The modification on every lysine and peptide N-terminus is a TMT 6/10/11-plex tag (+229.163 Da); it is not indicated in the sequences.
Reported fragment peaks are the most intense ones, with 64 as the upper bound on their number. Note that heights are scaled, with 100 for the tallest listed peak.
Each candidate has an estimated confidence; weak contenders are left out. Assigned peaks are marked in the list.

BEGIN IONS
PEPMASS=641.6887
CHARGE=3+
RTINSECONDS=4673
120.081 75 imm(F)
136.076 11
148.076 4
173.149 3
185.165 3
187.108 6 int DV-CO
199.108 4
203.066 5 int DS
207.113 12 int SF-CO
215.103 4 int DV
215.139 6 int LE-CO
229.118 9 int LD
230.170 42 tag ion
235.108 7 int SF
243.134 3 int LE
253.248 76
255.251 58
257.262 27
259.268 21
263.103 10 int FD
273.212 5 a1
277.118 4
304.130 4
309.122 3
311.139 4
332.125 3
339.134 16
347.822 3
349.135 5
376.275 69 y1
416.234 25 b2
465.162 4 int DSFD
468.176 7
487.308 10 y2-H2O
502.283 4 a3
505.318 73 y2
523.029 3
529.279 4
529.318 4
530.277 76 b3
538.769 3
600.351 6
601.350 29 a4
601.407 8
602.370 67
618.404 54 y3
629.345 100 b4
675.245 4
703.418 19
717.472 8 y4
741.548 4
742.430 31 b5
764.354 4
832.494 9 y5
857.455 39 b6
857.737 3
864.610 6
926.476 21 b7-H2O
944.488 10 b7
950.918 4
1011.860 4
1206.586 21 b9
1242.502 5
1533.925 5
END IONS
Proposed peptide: ADNVLDSFDVLEK
Conf.: 0.99
PTMs: only the fixed ones
Monoisotopic mass: 1922.0403 Da
Precursor mass error: +2.1 ppm
Share of listed intensity explained: 65%
Cleavages seen: 11 of 12
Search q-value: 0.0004
Protein's organism: Pisum sativum
Measured neutral mass: 1922.044 Da

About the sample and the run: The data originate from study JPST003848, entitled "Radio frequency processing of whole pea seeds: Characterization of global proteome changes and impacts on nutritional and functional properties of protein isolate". Organism of origin: Lathyrus oleraceus subsp. oleraceus. Sample details: material: seed protein isolate. Proteins were subjected to digestion with trypsin. Spectrometer: Q Exactive.